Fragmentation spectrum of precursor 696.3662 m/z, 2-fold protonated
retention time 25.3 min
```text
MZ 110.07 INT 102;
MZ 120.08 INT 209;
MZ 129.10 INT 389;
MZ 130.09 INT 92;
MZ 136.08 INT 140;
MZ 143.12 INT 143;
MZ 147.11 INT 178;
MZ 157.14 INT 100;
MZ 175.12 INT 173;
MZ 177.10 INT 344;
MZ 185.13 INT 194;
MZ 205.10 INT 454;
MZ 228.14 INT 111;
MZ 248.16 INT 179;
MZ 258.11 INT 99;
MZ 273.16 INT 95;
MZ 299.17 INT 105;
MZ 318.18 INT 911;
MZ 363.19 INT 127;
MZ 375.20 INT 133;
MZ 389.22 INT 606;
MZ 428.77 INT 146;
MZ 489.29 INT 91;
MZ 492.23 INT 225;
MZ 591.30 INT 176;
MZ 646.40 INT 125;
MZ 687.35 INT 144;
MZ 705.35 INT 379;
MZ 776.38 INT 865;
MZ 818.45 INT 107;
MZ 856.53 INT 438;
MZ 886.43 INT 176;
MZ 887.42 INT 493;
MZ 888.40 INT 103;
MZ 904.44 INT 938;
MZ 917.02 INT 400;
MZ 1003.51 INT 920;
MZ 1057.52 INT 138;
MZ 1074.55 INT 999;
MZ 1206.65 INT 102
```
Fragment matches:
147.11: y1
248.16: y2
363.19: y3
492.23: y4
591.30: y5
705.35: y6
776.38: y7
904.44: y8
1003.51: y9
1074.55: y10
205.10: b2
318.18: b3
389.22: b4
129.10: y1-H2O
130.09: y1-NH3
886.43: y8-H2O
887.42: y8-NH3
1057.52: y10-NH3
177.10: a2
687.35: p-H2O²⁺
157.14: internal IA-CO
185.13: internal IA
228.14: internal VQ
299.17: internal AVQ
120.08: Imm-F
ID: GFIAVQANVEDTK [99%]
Chemical formula: C61H98N16O21 | Theoretical neutral mass: 1390.7092 Da | Order taken from the database: G1-F2

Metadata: Species sampled: Desulfofundulus sp. TPOSR. Conditions of this sample: strain: TPOSR (DSM 110707); genome: GCF_011393055.1; material: cells; treatment: lactate (20 mM) as electron donor; time: mid-exponential phase. Enzymatic digestion was performed using trypsin. The mass spectrometer used was Orbitrap Exploris 480, with HCD as the fragmentation method.